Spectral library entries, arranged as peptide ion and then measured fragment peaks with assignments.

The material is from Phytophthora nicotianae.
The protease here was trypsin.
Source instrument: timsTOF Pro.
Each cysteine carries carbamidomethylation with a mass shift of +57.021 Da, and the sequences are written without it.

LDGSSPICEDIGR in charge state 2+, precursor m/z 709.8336
286.142	2	b3
345.215	3	?
355.166	2	b4-H2O
373.180	5	b4
414.190	2	?
417.222	2	?
424.177	3	?
442.195	9	b5-H2O
503.236	3	?
520.249	2	?
588.795	2	?
589.300	6	y5
594.782	2	?
615.279	2	?
653.278	8	y12++
654.297	2	?
687.275	2	?
696.274	2	?
702.235	2	?
704.322	3	?
707.394	8	?
713.332	3	?
718.285	2	?
746.377	4	?
749.330	20	y6
776.413	2	?
859.472	3	?
862.412	4	y7
890.343	2	?
895.455	2	?
902.323	2	?
947.464	4	?
959.460	81	y8
975.397	2	?
977.491	2	?
989.538	2	?
999.293	2	?
1030.463	2	?
1041.490	3	?
1046.511	21	y9
1048.368	2	?
1075.467	2	?
1076.557	2	?
1116.434	2	?
1133.529	4	y10
1171.525	5	?
1175.590	2	?
1189.539	3	?
1190.530	3	y11
1191.533	8	?
1204.570	4	?
1261.598	6	?
1305.588	4	y12
1308.543	2	?
1339.635	7	?
1355.543	5	?
1357.669	5	?
1383.663	5	?
1384.666	5	?
1399.638	7	?
1400.657	10	?
1401.660	11	?
1418.660	100	p
1420.660	15	?
Probability: 99%

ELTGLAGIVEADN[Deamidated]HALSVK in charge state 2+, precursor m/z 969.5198
333.233	1	?
383.192	2	b4-H2O
401.203	2	b4
446.301	2	y4
468.286	1	?
486.305	4	?
496.276	2	b5-H2O
499.296	1	?
514.290	4	b5
517.340	2	y5
542.303	1	?
548.072	1	?
559.347	1	?
567.316	4	b6-H2O
579.858	2	?
582.151	1	?
582.351	1	?
585.327	5	b6
624.333	2	b7-H2O
640.399	3	?
654.399	3	y6
673.915	1	?
678.864	1	?
696.103	1	?
702.758	2	?
704.876	1	?
705.429	1	?
710.437	1	?
727.431	2	?
737.424	3	b8-H2O
755.432	3	b8
756.426	1	?
769.446	4	?
771.459	1	?
781.496	1	?
789.473	1	?
798.431	3	?
848.464	3	y17++
854.490	2	b9
862.740	1	?
884.449	4	y8
896.936	1	?
900.615	1	?
926.866	2	?
952.515	2	?
955.488	5	y9
957.579	1	?
971.623	1	?
972.255	1	?
1011.527	1	?
1068.504	1	?
1084.528	8	y10
1183.600	15	y11
1278.625	1	?
1353.719	6	y13
1424.769	4	?
1594.875	5	y16
1648.039	2	?
1777.060	2	?
1919.017	15	?
1938.027	100	p
Probability: 95%

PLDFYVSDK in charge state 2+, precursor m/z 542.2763
201.112	1	?
263.111	1	?
279.107	1	?
294.198	1	?
326.175	11	b3
349.173	7	y3
376.191	4	int LDF
410.207	1	?
426.171	5	int DFY
430.241	2	y4-H2O
445.250	5	a4
448.244	9	y4
473.250	7	b4
484.326	1	?
507.231	1	?
520.352	2	?
523.278	1	?
524.224	2	?
525.237	4	int DFYV
539.254	3	int LDFY
567.240	1	?
593.293	1	y5-H2O
608.305	8	?
611.309	18	y5
618.367	2	?
635.379	2	?
636.312	11	b5
638.325	1	?
688.362	1	?
691.351	3	?
693.363	2	?
707.379	2	a6
725.431	2	?
735.380	5	b6
740.377	1	y6-H2O
758.373	30	y6
763.434	1	?
764.429	2	?
794.402	1	?
804.402	2	b7-H2O
806.378	8	?
822.379	2	?
834.473	2	?
835.481	6	?
840.440	3	?
855.400	4	y7-H2O
873.405	100	y7
935.537	2	?
937.463	2	?
943.496	1	?
945.531	2	?
953.444	6	?
969.473	2	y8-NH3
986.489	68	y8
986.641	1	?
996.464	2	?
1016.572	2	?
1018.598	3	?
1021.524	2	?
1023.556	2	?
1063.566	2	?
1065.518	3	?
1083.542	98	p
1187.571	2	?
Probability: 99%

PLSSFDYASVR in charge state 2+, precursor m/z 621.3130
244.165	4	?
270.185	1	a3
298.178	3	b3
314.156	1	?
361.220	1	y3
367.205	1	?
369.238	2	?
385.223	2	?
432.258	2	y4
486.257	1	?
514.275	2	b5-H2O
544.237	1	?
545.740	1	?
555.321	3	?
564.785	3	?
565.352	1	?
595.324	12	y5
598.755	2	?
600.284	3	?
602.278	1	?
611.784	3	?
622.941	1	?
629.290	1	b6-H2O
642.366	5	?
647.310	4	b6
654.363	2	?
710.353	15	y6
725.371	1	?
735.388	2	?
741.386	4	?
743.408	6	?
744.398	1	?
796.452	2	?
811.374	1	?
821.402	2	?
837.455	1	?
839.418	2	y7-H2O
856.409	4	?
857.417	25	y7
858.434	12	?
884.508	2	?
886.487	2	?
898.452	2	?
944.447	18	y8
952.476	5	?
957.553	1	?
969.496	14	?
971.519	7	?
995.473	5	?
1012.560	2	?
1013.477	3	y9-H2O
1015.499	4	?
1030.506	2	?
1031.485	67	y9
1123.470	2	?
1128.492	1	?
1143.455	3	?
1144.567	13	y10
1146.577	2	?
1197.648	3	?
1205.627	12	?
1223.616	10	?
1241.618	100	p
2167.105	2	?
Probability: 99%

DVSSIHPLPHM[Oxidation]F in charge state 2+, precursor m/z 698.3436
249.128	1	?
313.131	2	?
466.247	1	?
479.171	1	?
484.244	3	b5-H2O
502.253	1	b5
524.288	1	?
528.792	3	?
549.270	2	?
582.302	2	?
601.318	1	?
611.316	2	a6
631.828	2	y11-H2O++
639.307	9	b6
641.318	2	?
666.837	5	?
689.344	2	p-H2O++
690.341	3	?
693.366	2	?
708.279	2	?
736.366	2	b7
739.359	1	?
757.375	10	y6
807.348	5	?
808.475	2	?
830.439	2	y7-CH4SO
841.469	1	?
849.443	3	b8
894.431	3	y7
895.441	6	?
946.499	2	b9
1083.561	3	b10
1086.574	1	?
1093.466	12	?
1096.561	2	?
1117.602	1	?
1181.586	7	y10
1183.526	4	?
1230.604	9	b11
1248.600	6	?
1331.663	17	?
1360.644	2	?
1395.680	100	p
Probability: 98%